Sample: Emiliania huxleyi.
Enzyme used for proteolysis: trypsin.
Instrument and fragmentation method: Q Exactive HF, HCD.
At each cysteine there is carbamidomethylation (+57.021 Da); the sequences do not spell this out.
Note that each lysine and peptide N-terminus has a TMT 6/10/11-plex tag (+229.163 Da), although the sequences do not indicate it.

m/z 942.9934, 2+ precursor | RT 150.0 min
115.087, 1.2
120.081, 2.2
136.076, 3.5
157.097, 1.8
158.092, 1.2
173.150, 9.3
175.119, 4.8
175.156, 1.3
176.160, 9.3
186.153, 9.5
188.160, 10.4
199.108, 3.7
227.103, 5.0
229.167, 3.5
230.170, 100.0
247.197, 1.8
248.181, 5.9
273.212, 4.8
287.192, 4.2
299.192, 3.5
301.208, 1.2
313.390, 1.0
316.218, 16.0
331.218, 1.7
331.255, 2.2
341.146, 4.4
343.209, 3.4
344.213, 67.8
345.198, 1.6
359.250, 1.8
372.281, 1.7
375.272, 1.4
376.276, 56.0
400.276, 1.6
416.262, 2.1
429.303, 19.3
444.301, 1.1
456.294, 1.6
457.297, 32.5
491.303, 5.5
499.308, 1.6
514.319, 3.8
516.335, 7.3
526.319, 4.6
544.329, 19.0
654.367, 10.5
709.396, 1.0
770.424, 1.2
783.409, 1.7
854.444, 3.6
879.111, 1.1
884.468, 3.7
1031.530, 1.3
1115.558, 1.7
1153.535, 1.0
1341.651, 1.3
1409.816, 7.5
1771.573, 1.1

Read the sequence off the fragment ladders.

Converting the precursor at m/z 942.9934 (2+) to neutral mass gives 1883.972 Da.

y-ion series, C-terminus onward, starting at 19.018 (water plus a proton):
y1 376.276: +357.258 = K(+229.16)
y2 491.303: +115.027 = D
y3 654.367: +163.064 = Y
y4 783.409: +129.042 = E
y5 854.444: +71.035 = A
y7 1115.558: +261.114 = a gap that may be F + N (this step gives no order)
y9 1341.651: +226.093 = a gap that may be E + P (this step gives no order)
Spacing between the final y ion and MH+: 543.33 = residues left unassigned

b series | from N-terminus | start H+ (1.007):
b1 344.213: +343.206 = N with the terminal +229.16
b2 457.297: +113.084 = L/I
b3 544.329: +87.032 = S
b5 770.424: +226.095 = a gap that may be E + P (this step gives no order)
b6 884.468: +114.044 = N
b7 1031.530: +147.062 = F

So far the sequence reads NLS{226.095}NFAEYDK, with masses in place of the unread parts. Any L could be I.

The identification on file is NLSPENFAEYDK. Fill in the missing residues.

PE weighs 226.095, for the gap of 226.095.
The peptide's calculated mass is 1883.967 Da.

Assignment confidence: firm
Annotated peaks: y1+ (376.28); y2+ (491.30); y3+ (654.37); y4+ (783.41); y5+ (854.44); y7+ (1115.56); y9+ (1341.65); b1+ (344.21); b2+ (457.30); b3+ (544.33); b5+ (770.42); b6+ (884.47); b7+ (1031.53); y1-NH3+ (359.25); b3-H2O+ (526.32); a1+ (316.22); a2+ (429.30); a3+ (516.34); int PE-CO (199.11); int PE (227.10); int PEN (341.15); Imm-F (120.08); Imm-Y (136.08); whole tag (230.17)